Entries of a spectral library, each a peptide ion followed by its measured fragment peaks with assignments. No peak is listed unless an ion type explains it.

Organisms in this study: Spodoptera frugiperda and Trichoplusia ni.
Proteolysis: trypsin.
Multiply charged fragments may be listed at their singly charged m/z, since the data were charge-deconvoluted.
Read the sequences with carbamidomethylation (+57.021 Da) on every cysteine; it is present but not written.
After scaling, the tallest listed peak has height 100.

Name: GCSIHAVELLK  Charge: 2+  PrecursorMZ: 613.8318
1009.61 / 18 [y9]
967.47 / 32 [b9]
854.38 / 67 [b8]
809.49 / 81 [y7]
725.34 / 24 [b7]
697.35 / 13 [a7]
672.43 / 36 [y6]
626.27 / 27 [b6]
608.26 / 6 [b6-H2O]
601.39 / 15 [y5]
598.28 / 10 [a6]
555.23 / 20 [b5]
527.24 / 13 [a5]
502.32 / 13 [y4]
437.21 / 23 [int(HAVE)]
413.24 / 11 [int(AVEL)]
409.22 / 13 [int(SIHA)]
400.16 / 6 [b4-H2O]
373.28 / 14 [y3]
338.18 / 9 [int(SIH)]
308.17 / 11 [int(HAV)]
305.09 / 31 [b3]
300.16 / 17 [int(AVE)]
287.08 / 34 [b3-H2O]
260.20 / 39 [y2]
243.13 / 6 [int(EL)]
242.19 / 7 [y2-H2O]
218.06 / 30 [b2]
209.10 / 20 [int(HA)]
201.12 / 7 [int(SI)]
190.06 / 9 [a2]
173.13 / 20 [int(SI-CO)]
171.11 / 9 [int(AV)]
147.11 / 100 [y1]
130.09 / 73 [y1-NH3]
129.10 / 72 [y1-H2O]
110.07 / 52 [H immonium]
Estimated confidence: secure, 99%